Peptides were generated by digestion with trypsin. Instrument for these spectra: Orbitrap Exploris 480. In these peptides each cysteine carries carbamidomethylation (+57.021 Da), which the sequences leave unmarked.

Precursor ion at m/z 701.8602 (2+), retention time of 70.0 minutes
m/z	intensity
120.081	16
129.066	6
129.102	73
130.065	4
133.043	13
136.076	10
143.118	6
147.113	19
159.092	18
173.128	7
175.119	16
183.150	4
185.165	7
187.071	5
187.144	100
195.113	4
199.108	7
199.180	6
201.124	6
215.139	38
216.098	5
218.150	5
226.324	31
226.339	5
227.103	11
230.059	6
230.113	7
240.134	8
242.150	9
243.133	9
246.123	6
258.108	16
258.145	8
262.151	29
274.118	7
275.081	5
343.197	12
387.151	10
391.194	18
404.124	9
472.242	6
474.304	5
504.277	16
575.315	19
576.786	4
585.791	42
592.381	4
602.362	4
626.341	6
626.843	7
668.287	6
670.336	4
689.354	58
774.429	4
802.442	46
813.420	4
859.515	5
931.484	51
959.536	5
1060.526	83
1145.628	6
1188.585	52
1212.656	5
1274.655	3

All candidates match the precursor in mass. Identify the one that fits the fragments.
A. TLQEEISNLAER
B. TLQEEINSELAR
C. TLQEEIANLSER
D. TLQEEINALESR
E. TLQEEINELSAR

Answer D: TLQEEINALESR. Matched fragment ions of the b and y series: 9 for A, 10 for B, 11 for C, 13 for D and 10 for E.

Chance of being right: 99%
Fragment ions:
mz,ion
175.119,y1
187.144,a2
215.139,b2
230.113,int. QE-CO
242.150,int. LQ
243.133,int. EI
258.108,int. QE
262.151,y2
343.197,b3
387.151,int. QEE
391.194,y3
472.242,b4
504.277,y4
575.315,y5
585.791,y10-H2O(2+)
689.354,y6
802.442,y7
931.484,y8
1060.526,y9
1188.585,y10